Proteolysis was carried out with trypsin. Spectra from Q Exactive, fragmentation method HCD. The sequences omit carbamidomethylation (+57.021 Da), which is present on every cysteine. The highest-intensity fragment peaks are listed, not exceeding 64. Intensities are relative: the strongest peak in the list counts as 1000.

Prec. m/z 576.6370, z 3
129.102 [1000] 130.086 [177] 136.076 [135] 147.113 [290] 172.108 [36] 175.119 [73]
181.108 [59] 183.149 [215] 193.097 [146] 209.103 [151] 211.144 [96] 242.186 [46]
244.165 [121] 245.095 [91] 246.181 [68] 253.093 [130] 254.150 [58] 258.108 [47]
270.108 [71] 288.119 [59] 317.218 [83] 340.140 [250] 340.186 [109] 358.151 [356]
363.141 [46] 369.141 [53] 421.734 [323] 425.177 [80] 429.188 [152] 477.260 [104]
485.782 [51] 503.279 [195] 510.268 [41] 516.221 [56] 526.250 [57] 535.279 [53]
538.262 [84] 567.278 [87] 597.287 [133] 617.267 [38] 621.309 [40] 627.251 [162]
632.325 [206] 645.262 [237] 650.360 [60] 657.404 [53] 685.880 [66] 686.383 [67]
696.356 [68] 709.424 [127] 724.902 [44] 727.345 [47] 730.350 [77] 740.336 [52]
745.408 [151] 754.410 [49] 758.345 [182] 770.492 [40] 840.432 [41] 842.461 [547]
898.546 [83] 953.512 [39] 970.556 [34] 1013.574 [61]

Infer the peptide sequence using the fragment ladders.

For the precursor at m/z 576.6370 in charge state 3+, the neutral mass is 1726.889 Da.

The y ladder begins at 19.018 (water plus a proton) and is read from the C-terminus:
y1 147.113: +128.095 = K
y2 246.181: +99.068 = V
y3 317.218: +71.037 = A
y? 503.279: +186.061 = a gap that fits W, or A + D, or E + G (order open)
y? 632.325: +129.046 = E
y? 745.408: +113.083 = L/I
y? 842.461: +97.053 = P
y? 970.556: +128.095 = K
Final y -> MH+: 757.34 = a gap, not read here

The b series is read from the N-terminus and starts from a proton (1.007):
b? 358.151: +357.144 = a gap, not read here
b? 429.188: +71.037 = A
b? 516.221: +87.033 = S
b? 645.262: +129.041 = E
b? 758.345: +113.083 = L/I

Partial sequence: <gap 357.144>ASELKPLE<gap 186.061>AVK. Read L as L or I.

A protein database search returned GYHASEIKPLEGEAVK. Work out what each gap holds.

- GYH: calculated 357.144, observed 357.144
- GE: calculated 186.064, observed 186.061
The whole peptide comes to 1726.889 Da, against 1726.889 measured.

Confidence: very high
Annotation:
129.102 y1-H2O
130.086 y1-NH3
136.076 Y immonium
147.113 y1
181.108 HA-CO internal
183.149 PL-CO internal
193.097 a2
209.103 HA internal
211.144 PL internal
242.186 IK internal
246.181 y2
258.108 GEA internal
270.108 ASE-H2O internal
288.119 ASE internal
317.218 y3
340.140 b3-H2O
340.186 PLE internal
358.151 b3
421.734 y8++
425.177 HASE internal
429.188 b4
485.782 y9++
503.279 y5
516.221 b5
526.250 PLEGE internal
597.287 PLEGEA internal
617.267 a6
627.251 b6-H2O
632.325 y6
645.262 b6
650.360 y12++
685.880 y13++
686.383 y13++ iso1
730.350 a7
740.336 b7-H2O
745.408 y7
754.410 y14++
758.345 b7
842.461 y8
970.556 y9